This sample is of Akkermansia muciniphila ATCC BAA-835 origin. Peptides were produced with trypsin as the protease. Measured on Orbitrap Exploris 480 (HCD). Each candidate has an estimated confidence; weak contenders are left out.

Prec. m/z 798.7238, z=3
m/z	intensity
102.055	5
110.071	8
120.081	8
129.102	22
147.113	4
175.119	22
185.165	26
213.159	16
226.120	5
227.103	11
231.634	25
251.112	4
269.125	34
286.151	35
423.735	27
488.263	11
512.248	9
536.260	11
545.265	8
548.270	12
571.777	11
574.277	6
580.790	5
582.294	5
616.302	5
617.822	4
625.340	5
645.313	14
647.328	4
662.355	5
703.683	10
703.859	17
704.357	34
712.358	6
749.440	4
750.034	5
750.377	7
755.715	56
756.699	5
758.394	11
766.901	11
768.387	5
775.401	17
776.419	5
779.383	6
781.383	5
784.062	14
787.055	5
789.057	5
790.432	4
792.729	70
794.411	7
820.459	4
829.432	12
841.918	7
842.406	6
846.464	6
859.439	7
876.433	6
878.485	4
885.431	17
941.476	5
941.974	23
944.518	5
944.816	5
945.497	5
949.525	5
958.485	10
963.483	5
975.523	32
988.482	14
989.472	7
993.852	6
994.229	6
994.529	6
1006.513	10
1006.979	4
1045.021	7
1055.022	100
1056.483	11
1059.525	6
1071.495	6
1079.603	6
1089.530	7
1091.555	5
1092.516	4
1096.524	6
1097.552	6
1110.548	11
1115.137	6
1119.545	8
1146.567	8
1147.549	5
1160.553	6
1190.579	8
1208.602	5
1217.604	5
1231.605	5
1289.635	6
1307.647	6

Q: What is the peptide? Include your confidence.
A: ERPELSFETAASTEALAERMR, 90%

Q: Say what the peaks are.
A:
102.06,a_1+
120.08,imm F
175.12,y_1+
227.10,internal PE
231.63,y_3++
269.13,b_2-NH3+
286.15,b_2+
423.74,y_7++
488.26,y_8++
512.25,b_4+
536.26,b_9-H2O++
545.27,b_9++
571.78,b_10-H2O++
574.28,y_4-NH3+
580.79,b_10++
582.29,y_10++
616.30,b_11++
617.82,y_11++
625.34,b_5+
645.31,y_5-NH3+
703.68,y_19+++
703.86,y_13++
712.36,b_6+
755.72,y_20+++
758.39,y_6-NH3+
768.39,y_14++
792.73,precursor-H2O+++
829.43,y_7-NH3+
841.92,y_15++
842.41,b_7-NH3+
846.46,y_7+
859.44,b_7+
876.43,y_16-H2O++
885.43,y_16++
941.97,y_17++
958.49,y_8-NH3+
975.52,y_8+
988.48,b_8+
1045.02,b_19++
1055.02,y_19++
1059.53,y_9-NH3+
1071.50,b_9-H2O+
1089.53,b_9+
1110.55,b_20++
1146.57,y_10-NH3+
1160.55,b_10+
1217.60,y_11-NH3+
1231.61,b_11+